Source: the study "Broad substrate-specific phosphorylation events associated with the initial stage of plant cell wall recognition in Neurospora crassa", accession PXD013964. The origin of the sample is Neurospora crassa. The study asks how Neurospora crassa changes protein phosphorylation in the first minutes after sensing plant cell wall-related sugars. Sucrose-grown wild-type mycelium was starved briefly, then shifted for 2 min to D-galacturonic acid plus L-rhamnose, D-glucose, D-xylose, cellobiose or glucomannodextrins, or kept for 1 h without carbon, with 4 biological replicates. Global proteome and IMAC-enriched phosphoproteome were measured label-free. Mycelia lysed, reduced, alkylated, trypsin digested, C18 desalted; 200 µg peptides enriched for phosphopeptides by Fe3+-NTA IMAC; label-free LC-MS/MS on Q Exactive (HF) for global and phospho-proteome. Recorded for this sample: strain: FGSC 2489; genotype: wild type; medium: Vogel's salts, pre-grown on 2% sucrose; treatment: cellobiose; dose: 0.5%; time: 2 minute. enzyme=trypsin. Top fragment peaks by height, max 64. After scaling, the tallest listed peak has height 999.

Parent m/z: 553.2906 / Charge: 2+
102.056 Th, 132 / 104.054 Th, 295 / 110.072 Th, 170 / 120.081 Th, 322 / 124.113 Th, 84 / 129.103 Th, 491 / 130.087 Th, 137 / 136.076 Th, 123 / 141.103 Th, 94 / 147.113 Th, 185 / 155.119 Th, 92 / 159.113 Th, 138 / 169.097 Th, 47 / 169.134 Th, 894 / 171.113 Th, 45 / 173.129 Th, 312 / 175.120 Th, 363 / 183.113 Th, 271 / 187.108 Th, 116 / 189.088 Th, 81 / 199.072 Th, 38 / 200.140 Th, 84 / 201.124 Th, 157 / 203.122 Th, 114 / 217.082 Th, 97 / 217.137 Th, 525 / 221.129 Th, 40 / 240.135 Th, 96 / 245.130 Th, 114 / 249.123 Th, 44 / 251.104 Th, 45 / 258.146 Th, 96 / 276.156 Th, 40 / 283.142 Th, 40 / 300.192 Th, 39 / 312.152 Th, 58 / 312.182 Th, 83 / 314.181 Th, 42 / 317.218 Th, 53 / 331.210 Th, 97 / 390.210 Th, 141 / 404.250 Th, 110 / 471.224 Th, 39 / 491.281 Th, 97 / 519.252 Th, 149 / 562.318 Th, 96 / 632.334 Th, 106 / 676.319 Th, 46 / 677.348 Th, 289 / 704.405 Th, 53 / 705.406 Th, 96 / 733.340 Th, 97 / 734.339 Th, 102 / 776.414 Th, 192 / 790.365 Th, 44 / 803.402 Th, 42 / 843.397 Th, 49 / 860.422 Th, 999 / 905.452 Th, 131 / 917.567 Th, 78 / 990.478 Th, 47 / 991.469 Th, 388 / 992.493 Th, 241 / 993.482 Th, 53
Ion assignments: 147.113 y1 +K, 317.218 y3 +GI, 404.250 y4 +S, 491.281 y5 +S, 562.318 y6 +A, 677.348 y7 +D, 776.414 y8 +V, 905.452 y9 +E, 992.493 y10 +S, 201.124 b2 +LS, 129.103 y1-H2O, 130.087 y1-NH3, 300.192 y3-NH3, 183.113 b2-H2O, 312.152 b3-H2O, 173.129 a2, 240.135 internal SGI-H2O, 258.146 internal SGI, 102.056 immonium E
Best match: LSEVDASSGIK
Chance of being right: 0.99
Modified residues: none; Monoisotopic mass: 1104.5663 Da; Precursor error: +0.3 ppm; Bond coverage: 9 of 10; From protein: cysteine--tRNA ligase (NCU05642, Q7S618); Residues: 516-526; Protein's organism: Neurospora crassa